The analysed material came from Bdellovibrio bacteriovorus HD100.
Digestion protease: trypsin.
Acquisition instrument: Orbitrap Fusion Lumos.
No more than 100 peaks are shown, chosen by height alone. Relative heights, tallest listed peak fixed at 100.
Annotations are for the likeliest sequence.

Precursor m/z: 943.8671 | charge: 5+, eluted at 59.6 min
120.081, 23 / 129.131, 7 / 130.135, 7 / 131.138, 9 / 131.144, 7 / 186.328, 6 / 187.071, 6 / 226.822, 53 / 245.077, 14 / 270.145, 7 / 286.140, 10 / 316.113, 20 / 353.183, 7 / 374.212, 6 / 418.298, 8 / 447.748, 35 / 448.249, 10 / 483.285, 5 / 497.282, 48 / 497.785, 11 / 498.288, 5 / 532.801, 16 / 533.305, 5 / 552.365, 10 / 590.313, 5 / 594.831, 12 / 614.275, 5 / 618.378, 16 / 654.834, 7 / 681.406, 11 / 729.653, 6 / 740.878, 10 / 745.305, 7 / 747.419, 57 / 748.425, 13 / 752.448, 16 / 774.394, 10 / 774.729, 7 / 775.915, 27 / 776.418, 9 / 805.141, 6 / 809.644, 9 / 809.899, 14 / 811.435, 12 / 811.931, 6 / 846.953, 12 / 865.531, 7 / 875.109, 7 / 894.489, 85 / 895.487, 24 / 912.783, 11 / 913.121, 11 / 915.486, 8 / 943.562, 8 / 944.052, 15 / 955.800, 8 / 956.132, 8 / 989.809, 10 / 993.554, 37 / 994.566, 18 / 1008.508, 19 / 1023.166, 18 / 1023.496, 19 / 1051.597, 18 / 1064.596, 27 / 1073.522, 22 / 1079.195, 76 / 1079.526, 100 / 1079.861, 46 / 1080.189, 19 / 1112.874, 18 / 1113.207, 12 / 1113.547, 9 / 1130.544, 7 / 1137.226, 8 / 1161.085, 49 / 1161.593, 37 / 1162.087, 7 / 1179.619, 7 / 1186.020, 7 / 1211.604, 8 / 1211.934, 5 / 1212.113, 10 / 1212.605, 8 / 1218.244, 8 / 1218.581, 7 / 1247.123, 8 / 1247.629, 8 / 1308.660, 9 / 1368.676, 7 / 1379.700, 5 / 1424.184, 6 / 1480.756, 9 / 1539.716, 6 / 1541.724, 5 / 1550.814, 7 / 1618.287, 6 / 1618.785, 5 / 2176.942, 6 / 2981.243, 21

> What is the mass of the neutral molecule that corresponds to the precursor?
A neutral mass of 4714.299 Da follows from (m/z − 1.00728) × 5.

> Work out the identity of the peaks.
552.37 y2 +TK[TMTpro], 681.41 y3 +E, 752.45 y4 +A, 865.53 y5 +I, 1051.60 y7 +GE, 594.83 y8(2+) +H, 1550.81 y12, 775.92 y12(2+), 811.44 y13(2+) +A, 846.95 y14(2+) +A, 915.49 y15(2+) +H, 1008.51 y17(2+) +GE, 1161.09 y20(2+) +PAH, 774.39 y20(3+), 1211.60 y21(2+) +T, 1247.12 y22(2+) +A, 1368.68 y24(2+) +NE, 912.78 y24(3+), 955.80 y25(3+) +E, 1023.17 y27(3+) +TT, 1618.29 y29(2+) +PA, 1079.20 y29(3+), 1112.87 y30(3+) +T, 418.30 b1 +[TMTpro]-L, 618.38 b3 +AE, 747.42 b4 +E, 894.49 b5 +F, 993.55 b6 +V, 1064.60 b7 +A, 1179.62 b8 +D, 1308.66 b9 +E, 1379.70 b10 +A, 1480.76 b11 +T, 1424.18 y25-18(2+), 187.07 int AD, 245.08 int DE, 270.15 int ATP, 286.14 int VAD, 316.11 int ADE, 614.28 int PATTEN, 120.08 immonium F, 129.13 reporter ion, 130.14 reporter ion, 131.14 reporter ion, 131.14 reporter ion, 748.43 b4 iso1, 774.73 y20(3+) iso1, 776.42 y12(2+) iso1, 811.93 y13(2+) iso1, 895.49 b5 iso1, 913.12 y24(3+) iso1, 956.13 y25(3+) iso1, 994.57 b6 iso1, 1023.50 y27(3+) iso1, 1079.53 y29(3+) iso1, 1079.86 y29(3+) iso2, 1080.19 y29(3+) iso3, 1113.21 y30(3+) iso1, 1113.55 y30(3+) iso2, 1161.59 y20(2+) iso1, 1162.09 y20(2+) iso2, 1212.11 y21(2+) iso1, 1212.61 y21(2+) iso2, 1247.63 y22(2+) iso1, 1618.79 y29(2+) iso1

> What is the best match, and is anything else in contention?
1. [TMTpro]-LAEEFVADEATPATTENEATPAHGEHAAPAGHHGEIAETK[TMTpro]	secure